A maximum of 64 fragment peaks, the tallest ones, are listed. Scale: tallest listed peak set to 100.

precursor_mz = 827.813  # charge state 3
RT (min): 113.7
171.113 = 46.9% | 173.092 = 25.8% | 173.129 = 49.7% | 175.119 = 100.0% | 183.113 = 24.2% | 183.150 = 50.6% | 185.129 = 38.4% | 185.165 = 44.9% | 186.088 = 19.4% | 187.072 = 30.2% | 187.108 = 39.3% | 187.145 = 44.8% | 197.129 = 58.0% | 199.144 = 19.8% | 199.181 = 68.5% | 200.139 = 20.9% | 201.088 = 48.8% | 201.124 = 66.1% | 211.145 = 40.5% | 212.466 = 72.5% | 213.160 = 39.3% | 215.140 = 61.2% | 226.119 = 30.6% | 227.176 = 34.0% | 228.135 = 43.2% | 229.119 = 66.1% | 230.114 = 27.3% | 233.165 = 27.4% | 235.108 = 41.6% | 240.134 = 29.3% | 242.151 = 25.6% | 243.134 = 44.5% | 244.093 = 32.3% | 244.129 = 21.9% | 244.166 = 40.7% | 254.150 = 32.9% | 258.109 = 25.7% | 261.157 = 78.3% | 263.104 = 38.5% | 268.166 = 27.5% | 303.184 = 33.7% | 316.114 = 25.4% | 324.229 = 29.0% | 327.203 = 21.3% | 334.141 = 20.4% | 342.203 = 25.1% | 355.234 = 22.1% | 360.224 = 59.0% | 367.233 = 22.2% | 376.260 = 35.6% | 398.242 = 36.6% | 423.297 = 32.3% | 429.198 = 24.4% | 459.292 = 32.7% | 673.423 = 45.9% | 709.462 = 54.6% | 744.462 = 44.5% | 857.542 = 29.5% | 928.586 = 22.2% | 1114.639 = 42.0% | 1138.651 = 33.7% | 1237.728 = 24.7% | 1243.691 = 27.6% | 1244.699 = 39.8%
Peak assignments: 261.157 = y2+ +NK, 360.224 = y3+ +V, 459.292 = y4+ +V, 673.423 = y6+ +TL, 744.462 = y7+ +A, 857.542 = y8+ +L, 928.586 = y9+ +A, 1114.639 = y11+ +GE, 1243.691 = y12+ +E, 242.151 = b5++, 709.462 = b7+ +LI, 355.234 = b7++, 244.129 = y2-NH3+, 258.109 = int GEA, 316.114 = int EGE, 324.229 = int PLL, 429.198 = int VAEE, 1244.699 = y12+ M+1
Peptide call: SGKPLLIVAEEVEGEALATLVVNK via the M+2 peak (confidence 0.90)
Molecular formula: C111H191N27O36
Theoretical neutral mass: 2478.3945 Da
Matched intensity: 26%

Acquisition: Digest: trypsin. Spectra were acquired by HCD fragmentation; the instrument was Q Exactive HF.